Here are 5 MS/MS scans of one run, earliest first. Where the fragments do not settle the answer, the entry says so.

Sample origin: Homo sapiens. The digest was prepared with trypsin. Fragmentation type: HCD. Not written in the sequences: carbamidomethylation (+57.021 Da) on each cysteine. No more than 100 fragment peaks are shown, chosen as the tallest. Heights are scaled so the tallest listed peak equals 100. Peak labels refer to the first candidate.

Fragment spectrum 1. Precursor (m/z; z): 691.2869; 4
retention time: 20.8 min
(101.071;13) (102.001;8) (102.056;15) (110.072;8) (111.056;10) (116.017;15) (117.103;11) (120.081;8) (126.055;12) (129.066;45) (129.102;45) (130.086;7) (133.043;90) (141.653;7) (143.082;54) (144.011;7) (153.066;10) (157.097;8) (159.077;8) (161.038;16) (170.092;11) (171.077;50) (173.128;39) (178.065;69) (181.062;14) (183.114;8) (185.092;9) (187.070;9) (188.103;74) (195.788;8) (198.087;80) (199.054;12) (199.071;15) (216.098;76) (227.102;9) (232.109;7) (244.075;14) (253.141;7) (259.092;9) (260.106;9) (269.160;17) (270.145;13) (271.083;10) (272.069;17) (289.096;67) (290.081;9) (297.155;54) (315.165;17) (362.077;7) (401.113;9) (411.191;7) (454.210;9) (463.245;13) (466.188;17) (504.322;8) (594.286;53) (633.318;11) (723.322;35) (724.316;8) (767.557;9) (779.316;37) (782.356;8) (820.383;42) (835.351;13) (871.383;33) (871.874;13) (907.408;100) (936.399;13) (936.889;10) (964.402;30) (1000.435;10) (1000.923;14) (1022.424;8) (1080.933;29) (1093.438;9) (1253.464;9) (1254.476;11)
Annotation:
y3: 463.25
y4: 594.29
y5: 723.32
y6: 820.38
y7: 907.41
y7²⁺: 454.21
y8: 1022.42
y14²⁺: 871.38
y16²⁺: 1000.44
b2: 216.10
b3: 315.17
y1-H2O: 129.10
y1-NH3: 130.09
b2-H2O: 198.09
b2-NH3: 199.07
b3-H2O: 297.16
a2: 188.10
imm Q: 101.07
imm E: 102.06
imm F: 120.08
imm C(cam): 133.04
Best candidate: NTVCQCEEGTFREEDSPEMCRK [90%]
Mods: only the fixed ones
Formula: C108H172N34O43S4
Order not shown by the fragments: N1-T2, C4-C6, G9-E14, C20-K22

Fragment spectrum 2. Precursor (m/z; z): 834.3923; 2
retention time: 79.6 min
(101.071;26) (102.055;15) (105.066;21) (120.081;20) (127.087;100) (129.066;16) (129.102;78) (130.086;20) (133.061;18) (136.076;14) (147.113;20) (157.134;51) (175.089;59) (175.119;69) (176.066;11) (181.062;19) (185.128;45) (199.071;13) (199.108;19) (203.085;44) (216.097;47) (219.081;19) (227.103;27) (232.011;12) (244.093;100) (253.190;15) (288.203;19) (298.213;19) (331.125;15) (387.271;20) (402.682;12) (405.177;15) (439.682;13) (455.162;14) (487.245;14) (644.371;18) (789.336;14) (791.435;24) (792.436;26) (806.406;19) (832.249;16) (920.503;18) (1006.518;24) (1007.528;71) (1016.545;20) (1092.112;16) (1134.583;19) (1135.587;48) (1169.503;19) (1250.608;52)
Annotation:
y1: 175.12
y2: 288.20
y3: 387.27
y5: 644.37
y6: 791.44
y8: 1007.53
y10: 1135.59
y11: 1250.61
b2: 203.09
a2: 175.09
internal GAS: 216.10
internal DGA: 244.09
internal SQD: 331.13
internal Q[Deamidated]FQ: 405.18
imm Q: 101.07
imm E: 102.06
imm F: 120.08
Best candidate: AMSQDGASQ[Deamidated]FQEVIR [98%]
Mods: deamidation on Q9
Formula: C69H110N20O26S
Order not shown by the fragments: A1-M2, S3-Q4, G6-A7, S8-Q9, Q11-E12

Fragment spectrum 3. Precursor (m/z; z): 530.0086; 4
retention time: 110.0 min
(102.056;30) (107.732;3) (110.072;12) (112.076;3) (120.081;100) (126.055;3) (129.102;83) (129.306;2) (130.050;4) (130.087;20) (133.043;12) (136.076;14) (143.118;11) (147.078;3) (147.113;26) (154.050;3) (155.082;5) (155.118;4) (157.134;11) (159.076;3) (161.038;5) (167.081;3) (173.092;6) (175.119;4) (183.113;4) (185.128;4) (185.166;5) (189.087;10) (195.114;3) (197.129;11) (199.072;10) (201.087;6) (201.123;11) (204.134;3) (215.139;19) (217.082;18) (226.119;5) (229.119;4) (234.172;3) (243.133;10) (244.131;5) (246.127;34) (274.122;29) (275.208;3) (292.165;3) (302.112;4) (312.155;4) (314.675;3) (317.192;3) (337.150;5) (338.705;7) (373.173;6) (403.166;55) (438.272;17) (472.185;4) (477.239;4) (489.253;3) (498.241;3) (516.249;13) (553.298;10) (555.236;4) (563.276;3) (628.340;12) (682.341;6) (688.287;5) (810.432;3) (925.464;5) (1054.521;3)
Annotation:
y1: 147.11
y2: 275.21
y3: 438.27
y4: 553.30
y5: 682.34
y6: 810.43
y7: 925.46
y9²⁺: 563.28
b2: 274.12
b3: 403.17
b4: 516.25
y1-H2O: 129.10
y1-NH3: 130.09
b4-H2O: 498.24
a1: 133.04
a2: 246.13
internal LA-CO: 157.13
internal AE-CO: 173.09
internal LA: 185.13
internal SE-CO: 189.09
internal SE-H2O: 199.07
internal AE: 201.09
internal LE-CO: 215.14
internal SE: 217.08
internal LE: 243.13
internal DK: 244.13
internal YK: 292.17
internal EDK: 373.17
imm E: 102.06
imm F: 120.08
imm Y: 136.08
Best candidate: CLELFSELAEDKEN[Deamidated]YKK [99%]
Mods: deamidation on N14
Formula: C93H145N21O33S
Order not shown by the fragments: C1-L2, F5-L8, A9-E10

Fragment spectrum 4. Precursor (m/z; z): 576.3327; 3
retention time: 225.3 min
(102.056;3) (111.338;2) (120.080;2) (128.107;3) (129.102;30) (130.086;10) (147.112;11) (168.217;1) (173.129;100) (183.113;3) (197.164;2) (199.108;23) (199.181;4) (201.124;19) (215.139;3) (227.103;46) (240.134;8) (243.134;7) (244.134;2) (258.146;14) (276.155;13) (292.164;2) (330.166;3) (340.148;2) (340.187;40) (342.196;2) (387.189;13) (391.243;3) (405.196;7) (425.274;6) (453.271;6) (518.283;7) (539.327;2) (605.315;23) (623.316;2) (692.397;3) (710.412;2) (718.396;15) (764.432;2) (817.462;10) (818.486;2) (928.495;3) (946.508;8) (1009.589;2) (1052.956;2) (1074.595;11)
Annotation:
y1: 147.11
y2: 276.16
y3: 405.20
y4: 518.28
y5: 605.32
y6: 718.40
y7: 817.46
y8: 946.51
y9: 1074.60
b2: 201.12
b7²⁺: 391.24
b9: 1009.59
y1-H2O: 129.10
y1-NH3: 130.09
y2-H2O: 258.15
y3-H2O: 387.19
y8-H2O: 928.50
b2-H2O: 183.11
a2: 173.13
internal PE-CO: 199.11
internal EL-CO: 215.14
internal PE: 227.10
internal EL: 243.13
internal SLE: 330.17
internal LPE: 340.19
internal LPEL: 453.27
imm E: 102.06
Best candidate: SLPELIKEVLSLEEK [99%]
Mods: none
Formula: C78H135N17O26
Order not shown by the fragments: S1-L2, P3-I6

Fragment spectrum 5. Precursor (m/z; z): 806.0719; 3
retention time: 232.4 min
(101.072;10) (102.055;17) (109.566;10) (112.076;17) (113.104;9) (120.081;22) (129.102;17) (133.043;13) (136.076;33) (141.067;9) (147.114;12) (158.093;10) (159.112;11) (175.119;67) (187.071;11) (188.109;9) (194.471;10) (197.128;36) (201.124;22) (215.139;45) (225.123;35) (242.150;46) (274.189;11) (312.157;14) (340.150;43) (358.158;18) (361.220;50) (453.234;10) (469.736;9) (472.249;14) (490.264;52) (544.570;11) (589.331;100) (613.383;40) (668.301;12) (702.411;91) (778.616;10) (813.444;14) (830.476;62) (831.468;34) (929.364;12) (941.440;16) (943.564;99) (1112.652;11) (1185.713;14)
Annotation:
y1: 175.12
y2: 274.19
y3: 361.22
y4: 490.26
y5: 589.33
y6: 702.41
y7: 830.48
y8: 943.56
b3: 358.16
y1-NH3: 158.09
y4-H2O: 472.25
y7-NH3: 813.44
b2-H2O: 225.12
b3-H2O: 340.15
b4-H2O: 453.23
b8-H2O: 929.36
a1: 102.06
a2: 215.14
internal DA: 187.07
internal LS: 201.12
internal LQ: 242.15
imm Q: 101.07
imm C(cam): 133.04
Best candidate: ELDLSN[Deamidated]NCLGDAGILQLVESVR [45%]; else ELDLSNN[Deamidated]CLGDAGILQLVESVR [40%]